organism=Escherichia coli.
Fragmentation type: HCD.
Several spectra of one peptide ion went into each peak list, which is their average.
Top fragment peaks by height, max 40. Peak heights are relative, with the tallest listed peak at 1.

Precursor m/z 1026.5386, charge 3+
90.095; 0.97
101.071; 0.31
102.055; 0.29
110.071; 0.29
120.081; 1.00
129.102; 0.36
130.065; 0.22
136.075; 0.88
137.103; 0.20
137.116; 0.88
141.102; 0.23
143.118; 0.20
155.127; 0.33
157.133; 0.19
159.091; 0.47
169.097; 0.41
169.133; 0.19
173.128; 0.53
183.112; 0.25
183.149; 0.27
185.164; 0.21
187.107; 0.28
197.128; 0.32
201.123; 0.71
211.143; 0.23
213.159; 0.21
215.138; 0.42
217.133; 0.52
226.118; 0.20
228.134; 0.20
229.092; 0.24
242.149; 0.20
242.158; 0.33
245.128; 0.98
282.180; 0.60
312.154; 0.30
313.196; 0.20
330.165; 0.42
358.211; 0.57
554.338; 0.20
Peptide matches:
1. VSLELGGNAPFIVFDDADLDK(+8.01)AVEGALASK(+8.01), weak, 60%
Ions assigned: 102.06 [imm E], 120.08 [imm F], 137.12 [y1-H2O], 155.13 [y1], 169.10 [b2-H2O], 187.11 [b2], 228.13 [int. LGG], 229.09 [int. GGN], 242.15 [int. GAL], 242.16 [y2], 282.18 [b3-H2O], 312.15 [int. SLE-H2O], 313.20 [y3], 330.17 [int. SLE], 358.21 [int. PFI], 554.34 [y6]